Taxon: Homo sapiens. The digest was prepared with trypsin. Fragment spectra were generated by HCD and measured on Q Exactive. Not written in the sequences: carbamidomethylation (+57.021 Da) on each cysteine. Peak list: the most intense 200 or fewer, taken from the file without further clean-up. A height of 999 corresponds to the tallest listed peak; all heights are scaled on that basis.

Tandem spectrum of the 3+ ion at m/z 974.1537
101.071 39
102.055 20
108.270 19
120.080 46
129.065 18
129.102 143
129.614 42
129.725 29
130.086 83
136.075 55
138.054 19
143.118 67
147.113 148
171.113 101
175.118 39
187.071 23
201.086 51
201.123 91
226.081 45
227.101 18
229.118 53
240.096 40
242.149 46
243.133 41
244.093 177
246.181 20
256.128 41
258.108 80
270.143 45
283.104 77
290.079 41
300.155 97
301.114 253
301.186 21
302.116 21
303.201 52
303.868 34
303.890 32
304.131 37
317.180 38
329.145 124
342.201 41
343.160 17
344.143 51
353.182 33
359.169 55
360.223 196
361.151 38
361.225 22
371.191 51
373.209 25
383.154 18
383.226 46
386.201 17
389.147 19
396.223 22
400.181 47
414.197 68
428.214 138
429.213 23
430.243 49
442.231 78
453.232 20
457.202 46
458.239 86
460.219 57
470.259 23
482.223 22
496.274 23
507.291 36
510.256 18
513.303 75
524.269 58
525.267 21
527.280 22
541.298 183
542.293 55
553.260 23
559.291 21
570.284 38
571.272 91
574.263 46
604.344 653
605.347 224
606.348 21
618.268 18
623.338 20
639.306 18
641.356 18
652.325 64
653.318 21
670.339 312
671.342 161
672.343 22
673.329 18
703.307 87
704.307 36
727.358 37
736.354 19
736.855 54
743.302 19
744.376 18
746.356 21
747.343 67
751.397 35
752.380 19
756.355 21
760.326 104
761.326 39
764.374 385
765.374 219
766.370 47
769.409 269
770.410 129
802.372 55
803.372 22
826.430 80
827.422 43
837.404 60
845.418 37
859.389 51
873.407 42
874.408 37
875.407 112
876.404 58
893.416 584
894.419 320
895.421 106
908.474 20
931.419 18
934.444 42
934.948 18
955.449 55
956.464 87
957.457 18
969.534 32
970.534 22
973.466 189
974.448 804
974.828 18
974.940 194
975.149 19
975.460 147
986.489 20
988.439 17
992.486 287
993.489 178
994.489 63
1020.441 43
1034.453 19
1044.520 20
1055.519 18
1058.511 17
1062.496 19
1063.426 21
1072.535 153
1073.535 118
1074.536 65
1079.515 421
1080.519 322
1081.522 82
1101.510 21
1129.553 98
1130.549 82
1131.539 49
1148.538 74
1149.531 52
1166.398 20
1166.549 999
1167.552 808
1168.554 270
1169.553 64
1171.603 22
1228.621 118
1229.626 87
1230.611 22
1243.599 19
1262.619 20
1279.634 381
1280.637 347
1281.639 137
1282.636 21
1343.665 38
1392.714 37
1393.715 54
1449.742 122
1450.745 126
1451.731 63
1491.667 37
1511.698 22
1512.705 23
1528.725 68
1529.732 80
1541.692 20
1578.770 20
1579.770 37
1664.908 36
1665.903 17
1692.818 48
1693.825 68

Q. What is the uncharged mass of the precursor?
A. First m/z − 1.00728, then × 3: 2919.439 Da.

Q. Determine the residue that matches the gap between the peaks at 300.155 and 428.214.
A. Gap of 128.059 observed, consistent with residue mass 128.059 for glutamine (Q).

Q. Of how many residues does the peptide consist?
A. Residue count: 28.

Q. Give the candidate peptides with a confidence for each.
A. VAEQLEVGM[Oxidation]VGVNEGLISSVECPFGGVK
Conf.: 0.99

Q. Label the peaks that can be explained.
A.
y1	147.113
y2	246.181
y3	303.201
y4	360.223
y5	507.291
y6	604.344
y7	764.374
y8	893.416
y9	992.486
y10	1079.515
y11	1166.549
y12	1279.634
y13	1392.714
y14	1449.742
y15	1578.770
y16	1692.818
b2	171.113
b3	300.155
b4	428.214
b5	541.298
b6	670.339
b7	769.409
b8	826.430
b10	1072.535
b11	1129.553
b12	1228.621
b15	1528.725
y1-H2O	129.102
y1-NH3	130.086
y7-NH3	747.343
y8-H2O	875.407
y10-NH3	1062.496
y11-H2O	1148.538
b5-NH3	524.269
b6-H2O	652.325
b6-NH3	653.318
b7-H2O	751.397
b7-NH3	752.380
b9-H2O	955.449
b15-NH3	1511.698
a2	143.118
a5	513.303
internal-EG	187.071
internal-AE	201.086
internal-IS	201.123
internal-NE-H2O	226.081
internal-EV	229.118
internal-EQ-H2O	240.096
internal-QL	242.149
internal-LE	243.133
internal-NE	244.093
internal-EQ	258.108
internal-NEG-H2O	283.104
internal-EC	290.079
internal-NEG	301.114
internal-VGM[Oxidation]	304.131
internal-AEQ	329.145
internal-LEV	342.201
internal-VNE	343.160
internal-EQL-H2O	353.182
internal-PFGG	359.169
internal-GM[Oxidation]VG	361.151
internal-EQL	371.191
internal-VEC	389.147
internal-GVNE	400.181
internal-NEGL	414.197
internal-AEQL	442.231
internal-PFGGV	458.239
internal-QLEV	470.259
imm(Q)	101.071
imm(E)	102.055
imm(F)	120.080
internal-NEG+i	302.116
y4+i	361.225
b4+i	429.213
y6+i	605.347
y6+2i	606.348
b6+i	671.342
b6+2i	672.343
y7+i	765.374
b7+i	770.410
y8-H2O+i	876.404
y8+i	894.419
y8+2i	895.421
y9+i	993.489
y9+2i	994.489
b10+i	1073.535
b10+2i	1074.536
y10+i	1080.519
y10+2i	1081.522
b11+i	1130.549
y11+i	1167.552
y11+2i	1168.554
y11+3i	1169.553
b12+i	1229.626
y12+i	1280.637
y12+2i	1281.639
y12+3i	1282.636
y13+i	1393.715
y14+i	1450.745
b15-NH3+i	1512.705
b15+i	1529.732
y15+i	1579.770
y16+i	1693.825

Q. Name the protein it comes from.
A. Succinate-semialdehyde dehydrogenase, mitochondrial (ALDH5A1, P51649), residues 481 to 508.

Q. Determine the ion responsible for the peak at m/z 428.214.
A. m/z 428.214 corresponds to b4, i.e. the first 4 residues (VAEQ), charge 1+.

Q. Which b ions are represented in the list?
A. b2, b3, b4, b5, b6, b7, b8, b10, b11, b12 and b15.